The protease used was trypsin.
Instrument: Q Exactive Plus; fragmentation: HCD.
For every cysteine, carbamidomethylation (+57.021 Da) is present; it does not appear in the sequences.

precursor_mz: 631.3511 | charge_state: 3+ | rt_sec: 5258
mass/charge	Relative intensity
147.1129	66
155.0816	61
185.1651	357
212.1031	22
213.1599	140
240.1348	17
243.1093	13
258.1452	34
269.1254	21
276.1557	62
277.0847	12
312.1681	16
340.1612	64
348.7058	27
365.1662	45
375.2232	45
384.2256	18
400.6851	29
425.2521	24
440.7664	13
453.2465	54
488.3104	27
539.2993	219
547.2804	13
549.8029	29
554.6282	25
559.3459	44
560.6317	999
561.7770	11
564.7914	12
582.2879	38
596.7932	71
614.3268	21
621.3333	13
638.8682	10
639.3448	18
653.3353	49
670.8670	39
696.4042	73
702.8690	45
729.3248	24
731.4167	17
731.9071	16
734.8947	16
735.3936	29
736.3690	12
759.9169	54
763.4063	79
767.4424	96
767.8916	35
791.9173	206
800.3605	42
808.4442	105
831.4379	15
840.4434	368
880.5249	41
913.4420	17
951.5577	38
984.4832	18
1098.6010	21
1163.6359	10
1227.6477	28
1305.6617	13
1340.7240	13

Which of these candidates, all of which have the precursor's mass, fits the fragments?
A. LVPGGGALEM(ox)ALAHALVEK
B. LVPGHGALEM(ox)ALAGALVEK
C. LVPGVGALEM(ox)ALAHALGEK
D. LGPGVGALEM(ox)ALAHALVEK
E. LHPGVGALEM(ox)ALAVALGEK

A, which is LVPGGGALEM(ox)ALAHALVEK.

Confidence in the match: confident, 99%
Peaks accounted for: 147.1129 y1 | 155.0816 int(PG) | 185.1651 a2 | 212.1031 int(PGG) | 213.1599 b2 | 243.1093 int(GGGA) | 258.1452 y2-H2O | 269.1254 int(PGGG) | 276.1557 y2 | 277.0847 int(EM(ox)) | 340.1612 int(PGGGA) | 348.7058 y6²⁺ | 375.2232 y3 | 384.2256 y7²⁺ | 440.7664 y8²⁺ | 453.2465 int(PGGGAL) | 488.3104 y4 | 549.8029 y10²⁺ | 559.3459 y5 | 560.6317 y17³⁺ | 614.3268 y11²⁺ | 638.8682 y12-CH4SO²⁺ | 670.8670 y12²⁺ | 696.4042 y6 | 702.8690 b15²⁺ | 734.8947 y14²⁺ | 759.9169 y16-CH4SO²⁺ | 763.4063 y15²⁺ | 767.4424 y7 | 791.9173 y16²⁺ | 808.4442 y17-CH4SO²⁺ | 831.4379 y17-H2O²⁺ | 840.4434 y17²⁺ | 880.5249 y8 | 951.5577 y9 | 1098.6010 y10 | 1163.6359 y11-CH4SO | 1227.6477 y11 | 1340.7240 y12